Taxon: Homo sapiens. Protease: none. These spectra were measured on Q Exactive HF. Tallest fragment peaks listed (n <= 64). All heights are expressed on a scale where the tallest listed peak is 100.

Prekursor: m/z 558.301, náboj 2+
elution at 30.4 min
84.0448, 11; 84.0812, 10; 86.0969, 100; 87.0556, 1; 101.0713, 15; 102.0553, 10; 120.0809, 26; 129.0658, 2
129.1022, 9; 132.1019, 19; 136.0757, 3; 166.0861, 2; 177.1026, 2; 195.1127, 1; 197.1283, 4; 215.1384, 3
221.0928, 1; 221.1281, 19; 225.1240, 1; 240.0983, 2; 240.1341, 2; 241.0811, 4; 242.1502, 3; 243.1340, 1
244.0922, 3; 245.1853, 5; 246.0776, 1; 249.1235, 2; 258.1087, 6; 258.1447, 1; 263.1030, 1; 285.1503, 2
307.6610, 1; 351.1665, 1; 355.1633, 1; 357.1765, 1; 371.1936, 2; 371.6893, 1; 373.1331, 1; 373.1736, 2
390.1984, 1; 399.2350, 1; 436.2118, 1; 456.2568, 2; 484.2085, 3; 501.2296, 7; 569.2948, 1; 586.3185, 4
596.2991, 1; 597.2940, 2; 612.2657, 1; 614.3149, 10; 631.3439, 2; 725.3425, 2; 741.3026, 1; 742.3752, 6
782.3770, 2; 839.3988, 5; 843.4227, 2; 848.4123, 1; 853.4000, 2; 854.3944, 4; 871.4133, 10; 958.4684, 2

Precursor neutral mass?
(m/z − 1.00728) × 2 = 1114.587 Da.

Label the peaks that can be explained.
132.10	y1
245.19	y2
258.14	b2
373.17	b3
501.23	b4
614.31	b5
307.66	b5^2
742.38	b6
371.69	b6^2
871.41	b7
436.21	b7^2
240.13	b2-H2O
355.16	b3-H2O
484.21	b4-NH3
596.30	b5-H2O
597.29	b5-NH3
725.34	b6-NH3
853.40	b7-H2O
854.39	b7-NH3
586.32	a5
843.42	a7
215.14	int EI-CO
225.12	int EI-H2O
240.10	int QE-H2O
242.15	int QI
243.13	int EI
244.09	int DQ
258.11	int QE
357.18	int DQI
371.19	int IQE
373.13	int EDQ
84.04	imm E-H2O
84.08	imm K-NH3
86.10	imm L/I
101.07	imm Q
102.06	imm E

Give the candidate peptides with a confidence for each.
1. KEDQIQEIL (0.99)

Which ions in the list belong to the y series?
y1 and y2.

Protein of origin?
Zinc finger protein 292 (ZNF292, O60281), residues 1833 to 1841.

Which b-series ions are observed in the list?
b2, b3, b4, b5, b6 and b7.